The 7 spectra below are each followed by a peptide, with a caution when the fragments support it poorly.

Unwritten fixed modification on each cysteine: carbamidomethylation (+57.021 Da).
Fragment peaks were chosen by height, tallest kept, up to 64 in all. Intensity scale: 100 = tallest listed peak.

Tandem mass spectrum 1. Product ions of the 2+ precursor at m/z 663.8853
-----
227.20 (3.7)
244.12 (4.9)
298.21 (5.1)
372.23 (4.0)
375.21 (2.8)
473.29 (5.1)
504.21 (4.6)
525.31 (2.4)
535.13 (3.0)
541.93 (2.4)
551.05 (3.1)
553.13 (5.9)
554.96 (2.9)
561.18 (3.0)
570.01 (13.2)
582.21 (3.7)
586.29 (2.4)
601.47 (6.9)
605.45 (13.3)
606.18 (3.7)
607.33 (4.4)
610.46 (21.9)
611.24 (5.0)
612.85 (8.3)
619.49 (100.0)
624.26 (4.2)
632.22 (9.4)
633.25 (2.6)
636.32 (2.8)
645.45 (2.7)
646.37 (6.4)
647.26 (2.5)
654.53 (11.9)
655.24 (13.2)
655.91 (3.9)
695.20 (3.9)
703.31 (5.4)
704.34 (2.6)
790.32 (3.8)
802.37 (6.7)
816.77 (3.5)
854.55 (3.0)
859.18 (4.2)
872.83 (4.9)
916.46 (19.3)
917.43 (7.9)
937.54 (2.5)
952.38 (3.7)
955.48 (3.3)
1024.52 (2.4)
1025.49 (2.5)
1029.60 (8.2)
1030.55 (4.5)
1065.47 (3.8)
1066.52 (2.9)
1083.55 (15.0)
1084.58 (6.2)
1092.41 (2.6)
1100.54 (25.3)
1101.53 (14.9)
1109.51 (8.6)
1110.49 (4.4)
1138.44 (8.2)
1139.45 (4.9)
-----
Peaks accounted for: nothing assigned
Candidate peptides: not identified

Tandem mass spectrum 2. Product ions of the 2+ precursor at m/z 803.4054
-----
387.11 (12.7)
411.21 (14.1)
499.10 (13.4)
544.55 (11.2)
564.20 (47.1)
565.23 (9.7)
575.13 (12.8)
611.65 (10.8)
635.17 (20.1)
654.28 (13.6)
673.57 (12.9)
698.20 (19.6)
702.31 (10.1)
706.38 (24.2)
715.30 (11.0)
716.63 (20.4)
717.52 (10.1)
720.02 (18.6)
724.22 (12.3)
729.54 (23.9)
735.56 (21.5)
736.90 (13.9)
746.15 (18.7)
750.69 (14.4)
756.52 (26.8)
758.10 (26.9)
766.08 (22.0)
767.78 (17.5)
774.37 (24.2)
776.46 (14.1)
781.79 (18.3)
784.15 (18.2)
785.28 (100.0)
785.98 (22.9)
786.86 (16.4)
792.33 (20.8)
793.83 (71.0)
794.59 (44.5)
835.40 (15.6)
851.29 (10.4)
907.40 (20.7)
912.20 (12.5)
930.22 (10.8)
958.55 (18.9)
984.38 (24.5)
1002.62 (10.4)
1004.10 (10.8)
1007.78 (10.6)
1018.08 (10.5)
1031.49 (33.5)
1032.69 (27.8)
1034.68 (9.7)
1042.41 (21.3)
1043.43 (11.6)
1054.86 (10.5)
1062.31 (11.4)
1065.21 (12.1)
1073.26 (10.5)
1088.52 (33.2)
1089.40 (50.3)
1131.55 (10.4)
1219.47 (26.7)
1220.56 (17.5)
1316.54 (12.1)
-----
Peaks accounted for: nothing assigned
Candidate peptides: no reliable match

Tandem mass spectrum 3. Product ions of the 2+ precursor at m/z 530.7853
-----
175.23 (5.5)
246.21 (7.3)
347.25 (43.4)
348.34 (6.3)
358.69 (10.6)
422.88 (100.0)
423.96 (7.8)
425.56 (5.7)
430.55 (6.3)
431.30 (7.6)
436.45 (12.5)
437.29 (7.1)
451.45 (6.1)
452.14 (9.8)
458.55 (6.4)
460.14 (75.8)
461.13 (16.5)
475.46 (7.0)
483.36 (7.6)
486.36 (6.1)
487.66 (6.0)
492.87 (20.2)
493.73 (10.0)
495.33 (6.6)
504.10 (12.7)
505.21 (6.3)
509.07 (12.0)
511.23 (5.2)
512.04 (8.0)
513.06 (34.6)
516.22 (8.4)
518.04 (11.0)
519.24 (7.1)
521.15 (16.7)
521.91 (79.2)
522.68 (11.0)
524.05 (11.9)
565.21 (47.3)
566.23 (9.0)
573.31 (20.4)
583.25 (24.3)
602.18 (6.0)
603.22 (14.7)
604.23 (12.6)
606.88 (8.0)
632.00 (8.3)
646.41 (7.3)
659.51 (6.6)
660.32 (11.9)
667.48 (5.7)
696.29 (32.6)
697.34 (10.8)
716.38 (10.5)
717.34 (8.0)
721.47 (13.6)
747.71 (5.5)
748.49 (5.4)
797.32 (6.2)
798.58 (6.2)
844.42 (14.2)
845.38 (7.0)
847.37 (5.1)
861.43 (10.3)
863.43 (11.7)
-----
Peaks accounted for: 246.21 = y2 +AR, 347.25 = y3 +T, 460.14 = y4 +I, 573.31 = y5 +I, 660.32 = y6 +S, 844.42 = y8 +PS, 422.88 = y8++, 583.25 = b6-H2O, 696.29 = b7-H2O, 797.32 = b8-H2O, 521.91 = precursor-H2O++, 461.13 = y4 M+1, 697.34 = b7-H2O M+1, 845.38 = y8 M+1
Candidate peptides:
* ESPSSIITAR, 0.99
Elemental formula: C44H77N13O17
Theoretical neutral mass: 1059.5560 Da
Bonds covered: 6 of 9

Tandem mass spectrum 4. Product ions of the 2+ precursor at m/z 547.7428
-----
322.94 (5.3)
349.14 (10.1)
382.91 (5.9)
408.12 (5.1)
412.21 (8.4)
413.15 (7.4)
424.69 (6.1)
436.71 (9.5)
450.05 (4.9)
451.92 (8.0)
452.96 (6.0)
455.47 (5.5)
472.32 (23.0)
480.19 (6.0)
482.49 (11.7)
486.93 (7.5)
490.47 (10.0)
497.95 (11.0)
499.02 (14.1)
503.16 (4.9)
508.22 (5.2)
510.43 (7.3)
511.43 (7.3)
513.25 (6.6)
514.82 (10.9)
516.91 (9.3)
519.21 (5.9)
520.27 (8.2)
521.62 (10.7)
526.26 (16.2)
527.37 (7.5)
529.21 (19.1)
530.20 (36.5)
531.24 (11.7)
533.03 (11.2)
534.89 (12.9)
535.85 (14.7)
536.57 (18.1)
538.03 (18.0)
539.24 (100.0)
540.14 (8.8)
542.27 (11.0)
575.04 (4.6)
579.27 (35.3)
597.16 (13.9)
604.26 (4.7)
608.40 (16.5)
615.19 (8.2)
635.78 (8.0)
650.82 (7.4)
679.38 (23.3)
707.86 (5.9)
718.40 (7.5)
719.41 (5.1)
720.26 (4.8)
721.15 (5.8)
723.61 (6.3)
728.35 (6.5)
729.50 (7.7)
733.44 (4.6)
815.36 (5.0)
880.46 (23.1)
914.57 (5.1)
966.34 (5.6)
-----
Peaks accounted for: 349.14 = y3 +SSR, 480.19 = y4 +M, 615.19 = b6, 526.26 = b5-H2O, 597.16 = b6-H2O, 728.35 = b7-H2O, 815.36 = b8-H2O, 527.37 = b5-H2O M+1
Candidate peptides:
* EEDGLAMSSR, 0.60

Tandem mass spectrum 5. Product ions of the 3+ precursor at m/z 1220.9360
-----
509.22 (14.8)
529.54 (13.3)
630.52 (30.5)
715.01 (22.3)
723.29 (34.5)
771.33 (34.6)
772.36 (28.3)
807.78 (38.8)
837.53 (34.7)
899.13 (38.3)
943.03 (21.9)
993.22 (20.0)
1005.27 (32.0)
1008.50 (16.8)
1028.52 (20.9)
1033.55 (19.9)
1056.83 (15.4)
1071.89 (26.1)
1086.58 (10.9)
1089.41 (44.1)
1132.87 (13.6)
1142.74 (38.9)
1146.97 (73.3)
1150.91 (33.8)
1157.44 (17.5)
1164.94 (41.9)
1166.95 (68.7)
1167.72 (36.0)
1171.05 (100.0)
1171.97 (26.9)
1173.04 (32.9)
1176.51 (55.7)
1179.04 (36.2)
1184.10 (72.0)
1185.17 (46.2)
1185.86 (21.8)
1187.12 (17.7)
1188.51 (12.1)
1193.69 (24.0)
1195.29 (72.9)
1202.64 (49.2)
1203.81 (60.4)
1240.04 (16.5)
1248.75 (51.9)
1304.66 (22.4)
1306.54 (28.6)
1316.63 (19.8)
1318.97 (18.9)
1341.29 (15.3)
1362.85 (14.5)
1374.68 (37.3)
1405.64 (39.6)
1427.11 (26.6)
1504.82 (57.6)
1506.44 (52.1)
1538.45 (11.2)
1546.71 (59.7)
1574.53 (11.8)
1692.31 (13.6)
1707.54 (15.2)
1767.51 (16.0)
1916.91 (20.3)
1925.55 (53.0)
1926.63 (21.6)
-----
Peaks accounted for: nothing assigned
Candidate peptides: unidentified

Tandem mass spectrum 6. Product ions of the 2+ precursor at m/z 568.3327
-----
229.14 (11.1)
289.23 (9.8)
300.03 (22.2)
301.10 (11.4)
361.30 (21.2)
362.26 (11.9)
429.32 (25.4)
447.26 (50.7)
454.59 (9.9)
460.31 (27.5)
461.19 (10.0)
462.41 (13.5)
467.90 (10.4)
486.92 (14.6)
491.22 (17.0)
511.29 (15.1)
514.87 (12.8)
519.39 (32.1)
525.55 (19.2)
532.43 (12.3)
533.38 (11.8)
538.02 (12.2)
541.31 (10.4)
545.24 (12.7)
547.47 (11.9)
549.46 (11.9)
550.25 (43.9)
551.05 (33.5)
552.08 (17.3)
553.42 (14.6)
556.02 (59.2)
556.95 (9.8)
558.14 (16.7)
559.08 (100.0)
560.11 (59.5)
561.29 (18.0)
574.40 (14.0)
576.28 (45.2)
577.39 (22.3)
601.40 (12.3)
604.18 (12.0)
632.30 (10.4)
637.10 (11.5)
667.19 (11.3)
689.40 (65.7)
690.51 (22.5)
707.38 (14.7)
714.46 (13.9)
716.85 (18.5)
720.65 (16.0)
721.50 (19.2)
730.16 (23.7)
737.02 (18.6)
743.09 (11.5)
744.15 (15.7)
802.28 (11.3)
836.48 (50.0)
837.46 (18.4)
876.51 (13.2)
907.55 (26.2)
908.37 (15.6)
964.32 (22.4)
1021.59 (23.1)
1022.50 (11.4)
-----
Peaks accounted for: 576.28 = y5, 689.40 = y6 +I, 836.48 = y7 +F, 907.55 = y8 +A, 1022.50 = y9 +D, 229.14 = b2 +LD, 300.03 = b3 +A, 447.26 = b4 +F, 559.08 = precursor-H2O++, 577.39 = y5 M+1, 690.51 = y6 M+1, 837.46 = y7 M+1, 908.37 = y8 M+1
Candidate peptides:
* LDAFIAKMVK, 0.40

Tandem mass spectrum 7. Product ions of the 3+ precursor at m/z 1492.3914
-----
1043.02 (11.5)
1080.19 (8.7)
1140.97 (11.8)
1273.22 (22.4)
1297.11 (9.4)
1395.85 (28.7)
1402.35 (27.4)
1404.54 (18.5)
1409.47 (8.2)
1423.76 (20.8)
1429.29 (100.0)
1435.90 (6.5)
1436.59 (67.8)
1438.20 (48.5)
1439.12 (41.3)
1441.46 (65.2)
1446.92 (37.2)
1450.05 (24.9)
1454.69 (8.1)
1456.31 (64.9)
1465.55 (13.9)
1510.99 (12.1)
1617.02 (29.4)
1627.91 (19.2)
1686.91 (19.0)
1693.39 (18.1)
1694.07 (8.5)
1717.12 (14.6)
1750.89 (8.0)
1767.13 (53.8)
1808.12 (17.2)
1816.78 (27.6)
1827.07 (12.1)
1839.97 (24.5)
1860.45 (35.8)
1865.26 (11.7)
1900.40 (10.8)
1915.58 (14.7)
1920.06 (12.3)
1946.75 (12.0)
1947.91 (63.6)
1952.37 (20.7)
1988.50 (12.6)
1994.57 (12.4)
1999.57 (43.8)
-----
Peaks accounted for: nothing assigned
Candidate peptides: none found

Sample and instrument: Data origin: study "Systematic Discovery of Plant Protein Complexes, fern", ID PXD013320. Species: Ceratopteris richardii. The protein sample was treated with trypsin for digestion. Acquisition was done on Orbitrap Fusion. Fragment masses are of low resolution, good to about 0.5 m/z.